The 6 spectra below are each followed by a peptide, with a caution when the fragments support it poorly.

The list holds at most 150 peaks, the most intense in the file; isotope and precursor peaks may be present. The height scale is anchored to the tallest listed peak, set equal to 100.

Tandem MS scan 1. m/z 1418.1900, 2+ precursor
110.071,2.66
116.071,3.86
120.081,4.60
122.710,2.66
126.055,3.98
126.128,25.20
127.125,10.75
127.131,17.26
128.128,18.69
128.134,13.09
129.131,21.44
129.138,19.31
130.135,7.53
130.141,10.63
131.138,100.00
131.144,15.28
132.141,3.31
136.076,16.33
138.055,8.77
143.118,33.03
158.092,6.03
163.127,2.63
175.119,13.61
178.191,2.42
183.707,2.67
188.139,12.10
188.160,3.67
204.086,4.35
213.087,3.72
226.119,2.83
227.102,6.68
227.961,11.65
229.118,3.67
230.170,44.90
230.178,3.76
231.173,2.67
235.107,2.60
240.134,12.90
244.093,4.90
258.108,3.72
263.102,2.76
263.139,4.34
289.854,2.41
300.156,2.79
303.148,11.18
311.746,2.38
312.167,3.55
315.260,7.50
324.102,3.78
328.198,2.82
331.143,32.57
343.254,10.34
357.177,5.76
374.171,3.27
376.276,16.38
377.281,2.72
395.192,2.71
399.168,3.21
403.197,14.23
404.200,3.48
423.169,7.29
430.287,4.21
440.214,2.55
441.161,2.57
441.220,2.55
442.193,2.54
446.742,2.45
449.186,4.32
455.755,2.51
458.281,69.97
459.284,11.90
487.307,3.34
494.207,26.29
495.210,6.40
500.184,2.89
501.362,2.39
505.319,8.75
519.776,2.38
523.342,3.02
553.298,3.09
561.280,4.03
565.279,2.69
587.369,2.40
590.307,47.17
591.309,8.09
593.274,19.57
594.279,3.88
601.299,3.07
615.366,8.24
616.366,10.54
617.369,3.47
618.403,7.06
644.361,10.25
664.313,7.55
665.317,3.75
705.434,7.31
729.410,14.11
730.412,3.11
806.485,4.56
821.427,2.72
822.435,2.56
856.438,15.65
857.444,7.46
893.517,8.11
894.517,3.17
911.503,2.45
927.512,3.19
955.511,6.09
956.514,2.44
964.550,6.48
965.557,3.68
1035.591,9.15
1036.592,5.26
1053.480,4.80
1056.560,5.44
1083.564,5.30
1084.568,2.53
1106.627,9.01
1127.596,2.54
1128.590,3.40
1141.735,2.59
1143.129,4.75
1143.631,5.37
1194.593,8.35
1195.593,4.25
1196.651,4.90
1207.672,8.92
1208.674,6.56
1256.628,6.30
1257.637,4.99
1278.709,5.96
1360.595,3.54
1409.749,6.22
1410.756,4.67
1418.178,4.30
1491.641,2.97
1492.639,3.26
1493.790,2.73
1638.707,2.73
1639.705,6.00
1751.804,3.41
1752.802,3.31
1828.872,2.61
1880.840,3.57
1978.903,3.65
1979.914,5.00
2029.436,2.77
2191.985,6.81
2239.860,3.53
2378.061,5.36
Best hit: (tmt)-LDWPDVQIFMGSYGYGADGGMIGR with an M+1 precursor (90%)
Modifications: a TMT 6/10/11-plex tag on the N-terminus
Bond coverage: 12 of 23
Ions assigned: 175.12: y1 +R, 590.31: y6, 1053.48: y11, 1360.60: y14 +GSY, 1491.64: y15 +M, 1638.71: y16 +F, 1751.80: y17 +I, 1978.90: y19 +VQ, 343.25: b1 +(tmt)-L, 458.28: b2 +D, 644.36: b3 +W, 856.44: b5 +PD, 955.51: b6 +V, 1083.56: b7 +Q, 1196.65: b8 +I, 158.09: y1-NH3, 328.20: y3-NH3, 315.26: a1, 430.29: a2, 616.37: a3, 927.51: a6, 244.09: int GAD, 399.17: int DWP, 423.17: int FMGS, 440.21: int PDVQ, 553.30: int PDVQI, 120.08: immonium F, 136.08: immonium Y, 230.17: tag ion, 126.13: reporter, 127.13: reporter, 127.13: reporter, 128.13: reporter, 128.13: reporter, 129.13: reporter, 129.14: reporter, 130.14: reporter, 130.14: reporter, 131.14: reporter, 131.14: reporter, 132.14: reporter iso1, 231.17: tag ion iso1, 459.28: b2 iso1, 591.31: y6 iso1, 617.37: a3 iso1, 857.44: b5 iso1, 956.51: b6 iso1, 1084.57: b7 iso1, 1492.64: y15 iso1, 1639.71: y16 iso1, 1752.80: y17 iso1, 1979.91: y19 iso1

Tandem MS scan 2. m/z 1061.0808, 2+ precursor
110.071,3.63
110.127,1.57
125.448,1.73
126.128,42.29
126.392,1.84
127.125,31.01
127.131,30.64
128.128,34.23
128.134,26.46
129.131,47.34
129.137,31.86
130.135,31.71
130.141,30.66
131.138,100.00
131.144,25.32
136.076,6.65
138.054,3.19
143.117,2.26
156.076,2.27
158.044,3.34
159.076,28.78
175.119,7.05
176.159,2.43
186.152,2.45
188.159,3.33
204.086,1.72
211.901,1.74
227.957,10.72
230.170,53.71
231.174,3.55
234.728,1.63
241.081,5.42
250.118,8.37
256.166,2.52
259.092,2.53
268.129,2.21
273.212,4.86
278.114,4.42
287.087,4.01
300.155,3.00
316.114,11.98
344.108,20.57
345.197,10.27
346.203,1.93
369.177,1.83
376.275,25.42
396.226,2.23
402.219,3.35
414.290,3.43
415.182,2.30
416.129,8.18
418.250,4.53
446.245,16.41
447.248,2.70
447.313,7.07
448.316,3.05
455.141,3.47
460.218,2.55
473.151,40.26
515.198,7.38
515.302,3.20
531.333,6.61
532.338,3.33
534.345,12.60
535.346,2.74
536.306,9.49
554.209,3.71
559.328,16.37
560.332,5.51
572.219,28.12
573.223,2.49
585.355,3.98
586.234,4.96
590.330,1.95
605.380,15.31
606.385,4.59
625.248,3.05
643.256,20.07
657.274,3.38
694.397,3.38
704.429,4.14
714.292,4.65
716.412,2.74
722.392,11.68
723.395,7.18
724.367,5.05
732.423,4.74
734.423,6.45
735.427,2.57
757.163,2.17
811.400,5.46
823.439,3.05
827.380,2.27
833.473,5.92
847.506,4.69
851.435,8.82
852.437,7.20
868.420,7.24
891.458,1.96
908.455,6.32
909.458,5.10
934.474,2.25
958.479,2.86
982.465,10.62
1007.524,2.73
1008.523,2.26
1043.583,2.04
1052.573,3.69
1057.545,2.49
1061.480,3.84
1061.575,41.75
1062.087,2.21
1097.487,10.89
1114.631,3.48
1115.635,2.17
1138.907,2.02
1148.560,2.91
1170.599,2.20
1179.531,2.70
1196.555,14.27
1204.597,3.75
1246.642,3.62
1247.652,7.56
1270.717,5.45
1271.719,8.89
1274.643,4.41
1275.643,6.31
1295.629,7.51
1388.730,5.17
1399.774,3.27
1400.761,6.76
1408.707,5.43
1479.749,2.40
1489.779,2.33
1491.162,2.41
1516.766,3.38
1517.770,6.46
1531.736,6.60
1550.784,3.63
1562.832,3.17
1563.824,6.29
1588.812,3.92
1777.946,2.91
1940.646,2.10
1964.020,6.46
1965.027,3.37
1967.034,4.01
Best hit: (tmt)-DTLYEGVN(-nh3)GLLEASAK(tmt) (70%)
Ions assigned: 376.28: y1 +K(tmt), 447.31: y2 +A, 534.35: y3 +S, 605.38: y4 +A, 734.42: y5 +E, 847.51: y6 +L, 1114.63: y9 +N(-nh3)GL, 1270.72: y11 +GV, 1399.77: y12 +E, 1562.83: y13 +Y, 345.20: b1 +(tmt)-D, 446.25: b2 +T, 559.33: b3 +L, 722.39: b4 +Y, 851.44: b5 +E, 908.46: b6 +G, 1007.52: b7 +V, 1274.64: b10 +N(-nh3)GL, 1516.77: b12 +LE, 716.41: y5-H2O, 418.25: a2, 531.33: a3, 694.40: a4, 823.44: a5, 1246.64: a10, 268.13: int N(-nh3)GL, 136.08: immonium Y, 230.17: tag ion, 126.13: reporter, 127.13: reporter, 127.13: reporter, 128.13: reporter, 128.13: reporter, 129.13: reporter, 129.14: reporter, 130.14: reporter, 130.14: reporter, 131.14: reporter, 131.14: reporter, 231.17: tag ion iso1, 346.20: b1 iso1, 447.25: b2 iso1, 448.32: y2 iso1, 532.34: a3 iso1, 535.35: y3 iso1, 560.33: b3 iso1, 606.39: y4 iso1, 723.40: b4 iso1, 735.43: y5 iso1, 852.44: b5 iso1, 909.46: b6 iso1, 1008.52: b7 iso1, 1115.64: y9 iso1, 1275.64: b10 iso1

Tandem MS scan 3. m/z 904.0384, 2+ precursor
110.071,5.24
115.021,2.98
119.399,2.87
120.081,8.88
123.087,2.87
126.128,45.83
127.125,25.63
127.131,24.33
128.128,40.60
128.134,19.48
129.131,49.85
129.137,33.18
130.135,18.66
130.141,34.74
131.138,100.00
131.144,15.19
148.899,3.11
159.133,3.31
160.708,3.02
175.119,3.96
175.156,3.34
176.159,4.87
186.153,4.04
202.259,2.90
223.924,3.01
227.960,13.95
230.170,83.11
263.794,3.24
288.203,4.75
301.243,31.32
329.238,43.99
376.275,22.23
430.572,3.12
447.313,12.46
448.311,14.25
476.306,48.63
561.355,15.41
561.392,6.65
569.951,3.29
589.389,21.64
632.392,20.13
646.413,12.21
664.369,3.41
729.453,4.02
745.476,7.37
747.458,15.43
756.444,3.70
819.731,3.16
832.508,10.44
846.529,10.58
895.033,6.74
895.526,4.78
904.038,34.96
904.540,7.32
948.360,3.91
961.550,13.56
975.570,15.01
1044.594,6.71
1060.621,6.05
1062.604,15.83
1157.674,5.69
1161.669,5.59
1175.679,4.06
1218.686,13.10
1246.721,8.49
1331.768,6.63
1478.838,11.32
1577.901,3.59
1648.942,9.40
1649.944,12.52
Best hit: (tmt)-VFIGTVESIANAK(tmt) (99%)
Modifications: a TMT 6/10/11-plex tag on the N-terminus and a TMT 6/10/11-plex tag on K13
Bond coverage: 12 of 12
Ions assigned: 376.28: y1 +K(tmt), 447.31: y2 +A, 561.36: y3 +N, 632.39: y4 +A, 745.48: y5 +I, 832.51: y6 +S, 961.55: y7 +E, 1060.62: y8 +V, 1161.67: y9 +T, 1218.69: y10 +G, 1331.77: y11 +I, 1478.84: y12 +F, 329.24: b1 +(tmt)-V, 476.31: b2 +F, 589.39: b3 +I, 646.41: b4 +G, 747.46: b5 +T, 846.53: b6 +V, 975.57: b7 +E, 1062.60: b8 +S, 1175.68: b9 +I, 1246.72: b10 +A, 729.45: b5-H2O, 1044.59: b8-H2O, 1157.67: b9-H2O, 301.24: a1, 448.31: a2, 561.39: a3, 895.03: parent-H2O 2+, 904.04: parent 2+, 120.08: immonium F, 230.17: tag ion, 126.13: reporter, 127.13: reporter, 127.13: reporter, 128.13: reporter, 128.13: reporter, 129.13: reporter, 129.14: reporter, 130.14: reporter, 130.14: reporter, 131.14: reporter, 131.14: reporter, 904.54: parent 2+ iso1

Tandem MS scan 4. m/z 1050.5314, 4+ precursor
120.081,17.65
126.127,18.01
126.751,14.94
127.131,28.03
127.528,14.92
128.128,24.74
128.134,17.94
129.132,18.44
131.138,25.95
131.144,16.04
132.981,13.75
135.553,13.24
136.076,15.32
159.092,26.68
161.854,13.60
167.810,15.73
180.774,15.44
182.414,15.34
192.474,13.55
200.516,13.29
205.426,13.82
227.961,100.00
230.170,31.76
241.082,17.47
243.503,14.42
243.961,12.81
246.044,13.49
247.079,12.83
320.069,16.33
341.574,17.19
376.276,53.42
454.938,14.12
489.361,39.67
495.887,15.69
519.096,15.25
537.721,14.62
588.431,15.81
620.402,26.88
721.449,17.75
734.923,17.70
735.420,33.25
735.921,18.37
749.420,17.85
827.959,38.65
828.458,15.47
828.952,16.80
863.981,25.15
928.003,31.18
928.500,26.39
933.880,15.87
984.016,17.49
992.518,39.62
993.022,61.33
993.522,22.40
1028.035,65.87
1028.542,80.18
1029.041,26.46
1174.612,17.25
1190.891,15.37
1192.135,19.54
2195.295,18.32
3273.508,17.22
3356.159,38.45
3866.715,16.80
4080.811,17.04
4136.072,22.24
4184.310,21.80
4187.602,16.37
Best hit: (tmt)-LVSRPLGENSSVWAEEAIVDAC(cam)AEEFSETATMLK(tmt) with an M+1 precursor (90%)
Modifications: a TMT 6/10/11-plex tag on the N-terminus, carbamidomethylation on C22 and a TMT 6/10/11-plex tag on K34
Bond coverage: 9 of 33
Ions assigned: 376.28: y1 +K(tmt), 489.36: y2 +L, 620.40: y3 +M, 721.45: y4 +T, 734.92: b12 2+, 827.96: b13 2+ +W, 928.00: b15 2+ +AE, 992.52: b16 2+ +E, 1028.04: b17 2+ +A, 984.02: b16-NH3 2+, 120.08: immonium F, 159.09: immonium W, 230.17: tag ion, 126.13: reporter, 127.13: reporter, 128.13: reporter, 128.13: reporter, 129.13: reporter, 131.14: reporter, 131.14: reporter, 735.42: b12 2+ iso1, 735.92: b12 2+ iso2, 828.46: b13 2+ iso1, 828.95: b13 2+ iso2, 928.50: b15 2+ iso1, 993.02: b16 2+ iso1, 993.52: b16 2+ iso2, 1028.54: b17 2+ iso1, 1029.04: b17 2+ iso2

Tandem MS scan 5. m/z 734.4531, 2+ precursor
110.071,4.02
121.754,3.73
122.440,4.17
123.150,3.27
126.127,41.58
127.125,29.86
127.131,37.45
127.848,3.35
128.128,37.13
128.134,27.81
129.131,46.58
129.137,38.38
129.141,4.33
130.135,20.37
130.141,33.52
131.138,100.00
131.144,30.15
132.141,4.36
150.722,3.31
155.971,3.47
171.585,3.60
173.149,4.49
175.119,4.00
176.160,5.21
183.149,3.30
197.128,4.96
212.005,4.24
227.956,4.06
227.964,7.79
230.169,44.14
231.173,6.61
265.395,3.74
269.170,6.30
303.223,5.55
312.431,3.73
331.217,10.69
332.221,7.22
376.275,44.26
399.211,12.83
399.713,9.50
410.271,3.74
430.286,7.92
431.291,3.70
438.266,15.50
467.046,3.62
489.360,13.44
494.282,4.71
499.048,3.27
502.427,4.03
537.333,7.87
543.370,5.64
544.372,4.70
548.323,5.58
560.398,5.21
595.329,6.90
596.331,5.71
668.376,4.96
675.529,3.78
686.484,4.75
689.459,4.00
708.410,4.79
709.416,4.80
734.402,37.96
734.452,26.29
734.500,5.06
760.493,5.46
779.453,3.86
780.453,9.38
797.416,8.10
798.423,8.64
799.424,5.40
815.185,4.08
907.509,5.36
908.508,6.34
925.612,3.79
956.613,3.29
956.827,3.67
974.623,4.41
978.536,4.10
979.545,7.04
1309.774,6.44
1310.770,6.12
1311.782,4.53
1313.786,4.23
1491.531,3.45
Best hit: (tmt)-TYTLAQAIK(tmt) with an M+1 precursor (99%)
Modifications: a TMT 6/10/11-plex tag on the N-terminus and a TMT 6/10/11-plex tag on K9
Bond coverage: 8 of 8
Ions assigned: 376.28: y1 +K(tmt), 489.36: y2 +I, 560.40: y3 +A, 331.22: b1 +(tmt)-T, 494.28: b2 +Y, 595.33: b3 +T, 708.41: b4 +L, 779.45: b5 +A, 907.51: b6 +Q, 978.54: b7 +A, 543.37: y3-NH3, 303.22: a1, 230.17: tag ion, 126.13: reporter, 127.13: reporter, 127.13: reporter, 128.13: reporter, 128.13: reporter, 129.13: reporter, 129.14: reporter, 129.14: reporter, 130.14: reporter, 130.14: reporter, 131.14: reporter, 131.14: reporter, 132.14: reporter iso1, 231.17: tag ion iso1, 544.37: y3-NH3 iso1, 596.33: b3 iso1, 709.42: b4 iso1, 780.45: b5 iso1, 908.51: b6 iso1, 979.55: b7 iso1

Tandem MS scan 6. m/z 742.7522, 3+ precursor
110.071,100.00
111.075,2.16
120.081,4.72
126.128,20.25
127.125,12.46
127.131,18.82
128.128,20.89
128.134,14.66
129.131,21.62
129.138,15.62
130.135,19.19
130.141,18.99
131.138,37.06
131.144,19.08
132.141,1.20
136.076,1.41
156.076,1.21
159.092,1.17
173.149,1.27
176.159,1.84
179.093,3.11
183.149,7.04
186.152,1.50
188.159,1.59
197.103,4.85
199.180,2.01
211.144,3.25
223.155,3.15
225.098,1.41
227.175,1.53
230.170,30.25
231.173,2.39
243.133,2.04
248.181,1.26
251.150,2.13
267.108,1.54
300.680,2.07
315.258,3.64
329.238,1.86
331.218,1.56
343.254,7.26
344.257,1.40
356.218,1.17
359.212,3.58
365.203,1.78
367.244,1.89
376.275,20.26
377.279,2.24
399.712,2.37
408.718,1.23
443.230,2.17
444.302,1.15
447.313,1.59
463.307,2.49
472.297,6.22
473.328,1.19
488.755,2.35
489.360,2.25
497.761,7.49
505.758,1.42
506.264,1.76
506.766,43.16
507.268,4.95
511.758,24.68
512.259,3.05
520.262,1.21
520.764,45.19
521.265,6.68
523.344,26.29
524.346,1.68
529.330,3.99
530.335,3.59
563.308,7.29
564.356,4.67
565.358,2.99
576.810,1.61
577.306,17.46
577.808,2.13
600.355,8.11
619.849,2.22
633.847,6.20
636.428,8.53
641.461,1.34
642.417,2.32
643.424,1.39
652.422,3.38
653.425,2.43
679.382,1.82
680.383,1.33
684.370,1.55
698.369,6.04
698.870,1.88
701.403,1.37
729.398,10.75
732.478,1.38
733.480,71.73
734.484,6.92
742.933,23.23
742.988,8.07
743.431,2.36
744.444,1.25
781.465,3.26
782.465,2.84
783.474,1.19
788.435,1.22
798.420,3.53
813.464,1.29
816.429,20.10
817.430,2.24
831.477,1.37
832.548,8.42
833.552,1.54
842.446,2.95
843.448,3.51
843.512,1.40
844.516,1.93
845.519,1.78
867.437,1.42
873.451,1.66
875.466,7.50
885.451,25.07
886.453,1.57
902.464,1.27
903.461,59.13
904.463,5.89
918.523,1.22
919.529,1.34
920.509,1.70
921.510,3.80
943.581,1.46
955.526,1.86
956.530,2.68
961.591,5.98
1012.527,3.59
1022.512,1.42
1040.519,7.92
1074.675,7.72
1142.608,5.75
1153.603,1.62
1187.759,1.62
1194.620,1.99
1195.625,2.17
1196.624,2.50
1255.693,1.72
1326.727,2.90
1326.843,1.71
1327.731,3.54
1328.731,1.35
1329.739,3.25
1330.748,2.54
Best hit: (tmt)-VTVNTSFTDLHEYLK(tmt) with an M+1 precursor (45%)
Ions assigned: 376.28: y1 +K(tmt), 489.36: y2 +L, 652.42: y3 +Y, 781.47: y4 +E, 918.52: y5 +H, 329.24: b1 +(tmt)-V, 744.44: b5, 831.48: b6 +S, 1194.62: b9 +FTD, 813.46: b6-H2O, 110.07: immonium H, 120.08: immonium F, 136.08: immonium Y, 230.17: tag ion, 126.13: reporter, 127.13: reporter, 127.13: reporter, 128.13: reporter, 128.13: reporter, 129.13: reporter, 129.14: reporter, 130.14: reporter, 130.14: reporter, 131.14: reporter, 131.14: reporter, 111.08: immonium H iso1, 132.14: reporter iso1, 231.17: tag ion iso1, 377.28: y1 iso1, 653.43: y3 iso1, 782.47: y4 iso1, 783.47: y4 iso2, 919.53: y5 iso1, 1195.63: b9 iso1, 1196.62: b9 iso2

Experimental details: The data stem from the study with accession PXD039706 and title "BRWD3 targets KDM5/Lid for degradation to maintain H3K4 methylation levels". The material is from Drosophila melanogaster. Recorded for this sample: material: embryos; time: 18-24 h after egg laying; extract: anti-HA immunoprecipitation; mixed conditions: BRWD3-HA IP and Oregon-R control IP, 3 replicates each. Proteins were proteolysed with trypsin. Tandem mass spectra were obtained on Orbitrap Fusion by means of HCD fragmentation.